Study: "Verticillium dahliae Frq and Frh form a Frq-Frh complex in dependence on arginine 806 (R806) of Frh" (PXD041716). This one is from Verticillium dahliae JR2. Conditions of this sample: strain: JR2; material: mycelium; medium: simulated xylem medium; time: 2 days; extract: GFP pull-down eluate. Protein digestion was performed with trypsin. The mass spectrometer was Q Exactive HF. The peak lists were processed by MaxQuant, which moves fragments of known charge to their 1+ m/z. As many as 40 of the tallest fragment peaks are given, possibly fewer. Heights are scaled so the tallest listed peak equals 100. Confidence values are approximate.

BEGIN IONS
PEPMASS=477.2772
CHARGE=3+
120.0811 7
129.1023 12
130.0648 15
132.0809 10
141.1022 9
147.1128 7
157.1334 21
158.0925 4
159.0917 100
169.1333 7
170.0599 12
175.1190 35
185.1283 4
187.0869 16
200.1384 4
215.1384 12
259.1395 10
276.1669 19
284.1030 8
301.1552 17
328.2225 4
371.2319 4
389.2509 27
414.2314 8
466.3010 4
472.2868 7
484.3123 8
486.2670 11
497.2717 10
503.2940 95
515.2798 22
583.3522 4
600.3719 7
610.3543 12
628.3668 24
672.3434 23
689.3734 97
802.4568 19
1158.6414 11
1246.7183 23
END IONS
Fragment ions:
175.1190,y1
276.1669,y2
389.2509,y3
503.2940,y4
689.3734,y5
802.4568,y6
515.2798,b4
628.3668,b5
371.2319,b6²⁺
158.0925,y1-NH3
259.1395,y2-NH3
486.2670,y4-NH3
672.3434,y5-NH3
497.2717,b4-H2O
610.3543,b5-H2O
600.3719,a5
215.1384,int. TL
328.2225,int. TLI
159.0917,W immonium
Candidate sequences:
#1 (cam)-DKTLIIWNLTR (prob. 60%)
#2 DK(cam)TLIIWNLTR (prob. 10%)
The site of the modification is ambiguous.
Measured neutral mass: 1428.810 Da